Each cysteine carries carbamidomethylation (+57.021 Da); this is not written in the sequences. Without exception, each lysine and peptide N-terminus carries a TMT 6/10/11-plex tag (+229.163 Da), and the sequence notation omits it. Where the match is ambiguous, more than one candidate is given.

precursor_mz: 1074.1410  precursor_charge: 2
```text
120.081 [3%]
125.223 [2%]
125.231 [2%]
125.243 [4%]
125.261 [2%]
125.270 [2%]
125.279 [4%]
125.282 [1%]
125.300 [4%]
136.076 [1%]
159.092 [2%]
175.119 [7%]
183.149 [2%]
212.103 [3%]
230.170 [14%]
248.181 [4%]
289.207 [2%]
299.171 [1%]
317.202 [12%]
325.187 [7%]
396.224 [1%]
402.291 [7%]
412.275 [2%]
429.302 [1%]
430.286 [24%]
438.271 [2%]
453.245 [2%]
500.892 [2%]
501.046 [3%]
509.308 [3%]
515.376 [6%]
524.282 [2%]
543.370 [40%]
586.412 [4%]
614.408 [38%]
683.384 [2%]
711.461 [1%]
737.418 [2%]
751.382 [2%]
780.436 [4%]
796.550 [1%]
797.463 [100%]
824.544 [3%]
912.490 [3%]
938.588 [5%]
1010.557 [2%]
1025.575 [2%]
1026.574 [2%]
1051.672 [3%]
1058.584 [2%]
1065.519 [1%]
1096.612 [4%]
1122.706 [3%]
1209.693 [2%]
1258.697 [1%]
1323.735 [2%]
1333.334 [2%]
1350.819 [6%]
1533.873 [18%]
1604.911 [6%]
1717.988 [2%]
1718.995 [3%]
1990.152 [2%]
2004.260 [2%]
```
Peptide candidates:
1) SLLAPLNLAIDPNIQAVR: 99%
Modifications: only the fixed ones
Precursor error: -0.1 ppm
Intensity explained: 87%
Backbone bonds with an ion: 12 of 17
Marked peaks: y1 (175.119), int PN (212.103), cleaved tag (230.170), a1 (289.207), int NLA (299.171), b1 (317.202), int PLN (325.187), int APLN (396.224), a2 (402.291), b2-H2O (412.275), b2 (430.286), int PLNL (438.271), int PNIQ (453.245), int PLNLA (509.308), a3 (515.376), int PNIQA (524.282), b3 (543.370), a4 (586.412), b4 (614.408), y6-NH3 (683.384), b5 (711.461), y7-NH3 (780.436), a6 (796.550), y7 (797.463), b6 (824.544), y8 (912.490), b7 (938.588), y9 (1025.575), y9 M+1 (1026.574), b8 (1051.672), y10 (1096.612), b9 (1122.706), y11 (1209.693), y12 (1323.735), b11 (1350.819), y14 (1533.873), y15 (1604.911), y16 (1717.988), y16 M+1 (1718.995)

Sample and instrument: The sample is from Gadus morhua. Juvenile male Atlantic cod were injected with the Ppar agonists WY-14,643 or GW501516 at low and high dose, or with solvent control. Liver proteomics with TMT 10-plex labelling was used to study effects on lipid metabolism. Liver lysed in urea, trypsin digested, TMT 10-plex labelled, high-pH reversed-phase fractionated into 8 fractions, 2-hour nano-LC gradient, Q Exactive HF. Conditions of this sample: material: liver. Protein digestion was performed with trypsin. Dissociation method: HCD.